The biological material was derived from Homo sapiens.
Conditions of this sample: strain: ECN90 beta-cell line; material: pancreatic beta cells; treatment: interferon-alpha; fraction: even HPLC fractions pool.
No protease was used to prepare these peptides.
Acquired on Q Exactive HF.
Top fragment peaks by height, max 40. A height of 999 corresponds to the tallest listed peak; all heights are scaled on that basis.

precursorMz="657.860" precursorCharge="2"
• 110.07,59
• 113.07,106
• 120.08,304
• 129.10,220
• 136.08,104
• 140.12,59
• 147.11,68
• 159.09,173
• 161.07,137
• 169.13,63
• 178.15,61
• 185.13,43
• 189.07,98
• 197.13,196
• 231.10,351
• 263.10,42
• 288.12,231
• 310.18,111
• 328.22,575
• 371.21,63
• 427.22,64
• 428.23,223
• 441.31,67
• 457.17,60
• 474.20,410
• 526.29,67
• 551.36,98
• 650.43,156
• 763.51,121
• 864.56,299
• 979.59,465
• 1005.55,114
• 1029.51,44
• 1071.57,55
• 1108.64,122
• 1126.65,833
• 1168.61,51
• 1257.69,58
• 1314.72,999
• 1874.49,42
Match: GMFDTLVKIYK (0.99)
Mods: none
Monoisotopic mass: 1313.7053 Da
From protein: Solute carrier family 25 member 32 (SLC25A32, Q9H2D1)
Order not shown by the fragments: K8-I9
Fragment matches: 120.08 is imm. F; 129.10 is y1-H2O; 136.08 is imm. Y; 147.11 is y1; 161.07 is a2; 189.07 is b2; 263.10 is internal FD; 310.18 is y2; 551.36 is y4; 650.43 is y5; 763.51 is y6; 864.56 is y7; 979.59 is y8; 1005.55 is b9; 1108.64 is y9-H2O; 1126.65 is y9; 1168.61 is b10; 1257.69 is y10; 1314.72 is precursor